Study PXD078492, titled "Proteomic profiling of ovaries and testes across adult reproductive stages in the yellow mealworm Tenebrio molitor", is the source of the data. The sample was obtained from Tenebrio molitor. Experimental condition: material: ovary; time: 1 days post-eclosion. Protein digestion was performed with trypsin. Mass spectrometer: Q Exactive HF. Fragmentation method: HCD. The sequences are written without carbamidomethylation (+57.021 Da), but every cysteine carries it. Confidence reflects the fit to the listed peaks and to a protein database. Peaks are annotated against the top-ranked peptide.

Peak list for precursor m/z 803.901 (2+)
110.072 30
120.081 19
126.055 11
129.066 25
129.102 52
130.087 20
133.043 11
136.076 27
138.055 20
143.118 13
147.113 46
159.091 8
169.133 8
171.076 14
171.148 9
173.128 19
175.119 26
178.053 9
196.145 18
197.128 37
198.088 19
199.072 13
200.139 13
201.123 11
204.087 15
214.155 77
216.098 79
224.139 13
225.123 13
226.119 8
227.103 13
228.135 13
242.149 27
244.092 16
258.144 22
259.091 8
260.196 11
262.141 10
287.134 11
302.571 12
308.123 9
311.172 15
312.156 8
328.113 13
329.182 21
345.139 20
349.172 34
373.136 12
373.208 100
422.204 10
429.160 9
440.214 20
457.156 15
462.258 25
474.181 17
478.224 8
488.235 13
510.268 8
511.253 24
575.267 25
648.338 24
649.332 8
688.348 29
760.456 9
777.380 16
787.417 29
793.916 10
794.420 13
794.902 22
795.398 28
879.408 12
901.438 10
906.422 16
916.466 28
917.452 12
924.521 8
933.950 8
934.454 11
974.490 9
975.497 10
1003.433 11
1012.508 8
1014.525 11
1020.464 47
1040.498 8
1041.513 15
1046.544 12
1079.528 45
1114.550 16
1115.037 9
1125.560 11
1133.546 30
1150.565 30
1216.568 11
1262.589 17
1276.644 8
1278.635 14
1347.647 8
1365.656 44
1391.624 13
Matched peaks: 147.113 y1 +K, 373.208 y3 +PE, 488.235 y4 +D, 575.267 y5 +S, 688.348 y6 +L, 787.417 y7 +V, 916.466 y8 +E, 1079.528 y9 +Y, 1150.565 y10 +A, 1278.635 y11 +Q, 1365.656 y12 +S, 242.149 b2 +QI, 329.182 b3 +S, 129.102 y1-H2O, 130.087 y1-NH3, 258.144 y2-H2O, 1133.546 y10-NH3, 1347.647 y12-H2O, 224.139 b2-H2O, 225.123 b2-NH3, 311.172 b3-H2O, 312.156 b3-NH3, 440.214 b4-NH3, 510.268 b5-H2O, 511.253 b5-NH3, 901.438 b8-H2O, 1014.525 b9-H2O, 214.155 a2, 794.902 prec-H2O^2, 173.128 int IS-CO, 201.123 int IS, 227.103 int PE, 287.134 int SQA, 429.160 int SDPE, 136.076 immonium Y, 795.398 prec-H2O^2 iso1
First choice: QISQAYEVLSDPEK
Confidence in the match: 0.99
Elemental formula: C70H111N17O26
Explained intensity: 48%
Bond coverage: 11 of 13
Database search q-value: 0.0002
Source protein: Uncharacterized protein (GEV33_008711, A0A8J6HG86)
Location: 47-60
Neutral mass: 1605.787 Da
Likely interfering peptide: TNEEINEEWLSDK [z=2] - 216.098 b2, 262.141 y2, 345.139 b3, 349.172 y3, 462.258 y4, 474.181 b4, 648.338 y5, 777.380 y6, 906.422 y7, 1020.464 y8, 1262.589 y10, 1391.624 y11